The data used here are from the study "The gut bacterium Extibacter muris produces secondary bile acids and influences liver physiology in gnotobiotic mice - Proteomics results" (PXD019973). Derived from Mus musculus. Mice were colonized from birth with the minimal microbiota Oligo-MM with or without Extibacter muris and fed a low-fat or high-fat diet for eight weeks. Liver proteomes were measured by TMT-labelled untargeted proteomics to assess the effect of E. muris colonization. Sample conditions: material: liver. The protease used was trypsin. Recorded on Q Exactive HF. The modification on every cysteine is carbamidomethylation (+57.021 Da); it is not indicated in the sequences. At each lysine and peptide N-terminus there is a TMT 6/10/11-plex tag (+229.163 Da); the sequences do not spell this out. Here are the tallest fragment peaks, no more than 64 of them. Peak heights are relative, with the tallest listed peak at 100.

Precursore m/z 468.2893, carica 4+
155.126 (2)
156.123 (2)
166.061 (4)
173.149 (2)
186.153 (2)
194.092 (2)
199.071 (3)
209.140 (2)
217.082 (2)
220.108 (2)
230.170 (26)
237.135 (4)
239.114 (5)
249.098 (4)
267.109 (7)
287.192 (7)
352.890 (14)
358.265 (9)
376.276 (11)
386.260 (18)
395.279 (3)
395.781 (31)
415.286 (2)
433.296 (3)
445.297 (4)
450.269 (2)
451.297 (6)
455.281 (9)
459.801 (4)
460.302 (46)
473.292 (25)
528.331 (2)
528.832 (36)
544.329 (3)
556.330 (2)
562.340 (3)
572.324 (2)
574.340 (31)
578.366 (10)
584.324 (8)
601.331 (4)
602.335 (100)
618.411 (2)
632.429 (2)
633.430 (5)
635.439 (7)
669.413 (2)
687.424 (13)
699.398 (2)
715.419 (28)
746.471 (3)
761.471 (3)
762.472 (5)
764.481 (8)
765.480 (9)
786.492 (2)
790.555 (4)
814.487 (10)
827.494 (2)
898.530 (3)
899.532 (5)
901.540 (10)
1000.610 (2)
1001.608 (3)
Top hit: GVSEIVHEGKK
Posterior probability: 95%
Monoisotopic mass: 1869.1292 Da; Mass error: -0.6 ppm; Matched intensity: 81%; Bonds covered: 9 of 10; From protein: Fatty acid-binding protein, liver (Fabp1, P12710); Position in protein: 37-47; Taxon: Mus musculus; Observed mass: 1869.128 Da
Marked peaks: 199.071 = int SE-H2O, 209.140 = int VH-CO, 217.082 = int SE, 230.170 = intact tag, 237.135 = int VH, 239.114 = int HE-CO, 249.098 = int HE-H2O, 267.109 = int HE, 287.192 = b1, 352.890 = y5+++, 358.265 = a2, 376.276 = y1, 386.260 = b2, 395.781 = y3++, 415.286 = int GK, 445.297 = a3, 451.297 = y4-H2O++, 455.281 = b3-H2O, 460.302 = y4++, 473.292 = b3, 528.832 = y5++, 544.329 = int EGK, 574.340 = a4, 578.366 = y6++, 584.324 = b4-H2O, 602.335 = b4, 687.424 = a5, 715.419 = b5, 786.492 = a6, 790.555 = y3, 814.487 = b6